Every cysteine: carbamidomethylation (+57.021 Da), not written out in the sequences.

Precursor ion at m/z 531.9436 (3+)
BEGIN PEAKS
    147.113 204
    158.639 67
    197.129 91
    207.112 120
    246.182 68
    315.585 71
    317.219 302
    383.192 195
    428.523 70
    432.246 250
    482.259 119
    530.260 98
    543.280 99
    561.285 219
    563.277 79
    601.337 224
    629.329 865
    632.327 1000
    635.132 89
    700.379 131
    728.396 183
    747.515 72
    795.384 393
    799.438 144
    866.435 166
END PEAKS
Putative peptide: VPVGEFVAYAEN[Deamidated]AVK - confident
Share of listed intensity explained: 87% | Cleavages seen: 11 of 14 | Protein: High mobility group protein hmg-12 (hmg-12, G5EDQ2) | Stretches of unproven order: V1-P2, V3-E5
Fragment ions: 147.113 [y1], 197.129 [b2], 246.182 [y2], 317.219 [y3], 383.192 [internal PVGE], 432.246 [y4], 482.259 [b5], 530.260 [internal PVGEF], 543.280 [y5-18], 561.285 [y5], 601.337 [a6], 629.329 [b6], 632.327 [y6], 728.396 [b7], 795.384 [y7], 799.438 [b8], 866.435 [y8]

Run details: This sample is of Caenorhabditis elegans origin. Experimental condition: material: whole worm lysate, RNA bait pulldown; time: gravid adult; medium: NGM plates with E. coli HB101. The protein sample was treated with trypsin for digestion. Instrument = Q Exactive. Multiply charged fragments may be listed at their singly charged m/z, since the data were charge-deconvoluted.